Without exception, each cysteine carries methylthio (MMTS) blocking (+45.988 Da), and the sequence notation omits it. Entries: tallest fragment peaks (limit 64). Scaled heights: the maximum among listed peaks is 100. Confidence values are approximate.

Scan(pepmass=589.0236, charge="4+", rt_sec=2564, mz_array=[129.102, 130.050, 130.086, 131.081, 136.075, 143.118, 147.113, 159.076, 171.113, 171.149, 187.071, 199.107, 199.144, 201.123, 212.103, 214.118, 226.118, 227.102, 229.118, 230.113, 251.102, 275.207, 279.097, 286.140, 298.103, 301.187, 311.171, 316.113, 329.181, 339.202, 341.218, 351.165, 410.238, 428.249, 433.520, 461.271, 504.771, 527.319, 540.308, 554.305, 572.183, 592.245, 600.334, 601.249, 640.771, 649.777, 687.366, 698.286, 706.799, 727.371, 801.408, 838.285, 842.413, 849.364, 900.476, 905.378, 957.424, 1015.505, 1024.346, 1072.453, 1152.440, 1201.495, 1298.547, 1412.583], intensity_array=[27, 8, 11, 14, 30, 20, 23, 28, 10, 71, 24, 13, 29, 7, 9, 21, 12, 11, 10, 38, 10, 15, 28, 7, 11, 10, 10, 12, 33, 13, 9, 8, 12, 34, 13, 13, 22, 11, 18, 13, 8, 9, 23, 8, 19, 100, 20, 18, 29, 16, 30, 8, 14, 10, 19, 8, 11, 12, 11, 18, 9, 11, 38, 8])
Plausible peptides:
1. VVSAAVEGEVNPEDDDHEGEKK [very strong]
Modified residues: none; Precursor error: -2.7 ppm; Share of listed intensity explained: 73%; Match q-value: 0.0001; Measured neutral mass: 2352.065 Da
Identified fragments:
- y1-H2O, 129.102
- y1-NH3, 130.086
- SA-CO internal, 131.081
- AV-CO internal, 143.118
- y1, 147.113
- SA internal, 159.076
- AV internal, 171.113
- a2, 171.149
- EG internal, 187.071
- PE-CO internal, 199.107
- b2, 199.144
- VE-CO internal, 201.123
- NP internal, 212.103
- VN internal, 214.118
- PE internal, 227.102
- VE internal, 229.118
- SAA internal, 230.113
- y2, 275.207
- VEG internal, 286.140
- EGE-H2O internal, 298.103
- VNP internal, 311.171
- EGE internal, 316.113
- VSAA internal, 329.181
- b4-H2O, 339.202
- b5-H2O, 410.238
- b5, 428.249
- y11³⁺, 433.520
- y4, 461.271
- b6, 527.319
- PEDDD internal, 572.183
- y10-H2O²⁺, 592.245
- y10²⁺, 601.249
- y11-H2O²⁺, 640.771
- y11²⁺, 649.777
- y12-NH3²⁺, 698.286
- y12²⁺, 706.799
- y6, 727.371
- y15²⁺, 849.364
- y16-NH3²⁺, 905.378
- y8, 957.424
- y9, 1072.453
- y10, 1201.495
- y11, 1298.547
- y12, 1412.583
Probable second peptide in the scan: YDVNSPEQVK (2+), giving b2 279.097, y5 600.334, y6 687.366, y7 801.408, y8 900.476, y9 1015.505

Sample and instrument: This one is from Marchantia polymorpha. Digestion: trypsin. The spectra come from Orbitrap Exploris 480, and fragmentation was by HCD.